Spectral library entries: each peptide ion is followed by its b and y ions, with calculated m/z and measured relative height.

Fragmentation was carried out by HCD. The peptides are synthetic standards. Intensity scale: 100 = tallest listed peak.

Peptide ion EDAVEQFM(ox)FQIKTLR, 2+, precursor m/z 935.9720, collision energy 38
175.1190 34 y1
245.0768 87 b2
288.2030 15 y2
316.1139 100 b3
389.2507 36 y3
415.1823 13 b4
453.2820 5 y7^2
517.3456 44 y4
526.7997 2 y8^2
544.2249 6 b5
600.3339 3 y9^2
630.4297 27 y5
672.2835 2 b6
758.4883 26 y6
905.5567 42 y7
1052.5922 8 y8
1199.6605 6 y9
1327.7191 4 y10
1456.7617 5 y11

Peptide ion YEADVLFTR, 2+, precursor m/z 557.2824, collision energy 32
175.1190 6 y1
276.1666 5 y2
293.1132 45 b2
364.1503 5 b3
423.2350 15 y3
479.1772 5 b4
536.3191 28 y4
635.3875 35 y5
750.4145 28 y6
821.4516 100 y7
950.4942 23 y8

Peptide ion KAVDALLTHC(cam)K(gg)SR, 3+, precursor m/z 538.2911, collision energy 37
175.1190 15 y1
200.1394 9 b2
262.1510 13 y2
299.2078 6 b3
401.1928 39 y5^2
414.2347 6 b4
451.7167 24 y6^2
485.2718 15 b5
504.2889 26 y3
508.2587 18 y7^2
564.8008 11 y8^2
598.3559 17 b6
600.3193 22 y9^2
657.8328 23 y10^2
664.3195 100 y4
707.3670 16 y11^2
711.4399 5 b7
742.8856 21 y12^2
801.3784 83 y5
812.4876 5 b8
902.4261 100 y6
1015.5102 57 y7
1128.5942 13 y8
1199.6313 6 y9
1314.6583 8 y10

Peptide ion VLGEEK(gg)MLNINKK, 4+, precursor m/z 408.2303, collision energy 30
147.1128 48 y1
213.1598 58 b2
251.6710 4 y4^2
275.2078 25 y2
308.6925 8 y5^2
365.2345 14 y6^2
389.2507 63 y3
430.7548 22 y7^2
454.2466 21 y10^3
473.2538 13 y11^3
502.3347 46 y4
510.9485 4 y12^3
551.8237 24 y8^2
616.3777 100 y5
680.8663 62 y10^2
709.3770 69 y11^2
729.4617 53 y6
860.5023 36 y7

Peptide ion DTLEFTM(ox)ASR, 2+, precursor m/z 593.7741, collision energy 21
175.1190 6 y1
217.0819 26 b2
262.1510 9 y2
330.1660 20 b3
333.1881 11 y3
364.6734 3 y6^2
429.1947 5 y7^2
459.2086 39 b4
480.2235 14 y4
485.7368 60 y8^2
536.2606 2 y9^2
581.2712 54 y5
606.2770 13 b5
707.3246 4 b6
728.3396 100 y6
854.3600 3 b7
857.3822 83 y7
925.3972 5 b8
970.4662 26 y8
1012.4292 3 b9